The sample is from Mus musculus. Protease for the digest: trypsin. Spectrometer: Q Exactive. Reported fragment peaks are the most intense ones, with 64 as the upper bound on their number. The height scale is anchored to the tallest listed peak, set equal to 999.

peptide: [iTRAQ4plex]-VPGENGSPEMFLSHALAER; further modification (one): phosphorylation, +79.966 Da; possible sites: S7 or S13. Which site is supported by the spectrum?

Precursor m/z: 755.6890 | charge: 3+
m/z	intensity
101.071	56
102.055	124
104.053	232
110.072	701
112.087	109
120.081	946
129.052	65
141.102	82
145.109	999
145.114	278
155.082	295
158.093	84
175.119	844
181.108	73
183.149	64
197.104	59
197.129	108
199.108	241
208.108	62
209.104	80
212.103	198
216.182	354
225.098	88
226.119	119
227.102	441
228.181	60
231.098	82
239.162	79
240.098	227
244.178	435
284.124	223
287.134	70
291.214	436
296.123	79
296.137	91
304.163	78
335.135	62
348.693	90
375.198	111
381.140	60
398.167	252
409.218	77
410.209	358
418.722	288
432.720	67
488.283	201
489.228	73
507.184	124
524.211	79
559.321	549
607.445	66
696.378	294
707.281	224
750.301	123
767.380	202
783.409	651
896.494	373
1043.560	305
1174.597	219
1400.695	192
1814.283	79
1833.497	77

Modified at S7: [iTRAQ4plex]-VPGENGS[Phospho]PEMFLSHALAER. The observation of y7 at 783.409, y8 at 896.494 and y9 at 1043.560 is consistent with S7 and inconsistent with S13.

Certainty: 0.99
Peak assignments: 102.055 imm E, 104.053 imm M, 110.072 imm H, 112.087 imm R-NH3, 120.081 imm F, 145.109 intact tag, 155.082 int PG, 158.093 y1-NH3, 175.119 y1, 181.108 int HA-CO, 197.104 int SH-CO, 199.108 int PE-CO, 209.104 int HA, 216.182 a1, 225.098 int SH, 227.102 int PE, 244.178 b1, 284.124 int PGE, 287.134 y2-NH3, 296.137 int SHA, 304.163 y2, 348.693 y6(2+), 375.198 y3, 398.167 int PGEN, 409.218 int LSHA, 488.283 y4, 559.321 y5, 696.378 y6, 767.380 b7-H3PO4, 783.409 y7, 896.494 y8, 1043.560 y9, 1174.597 y10, 1400.695 y12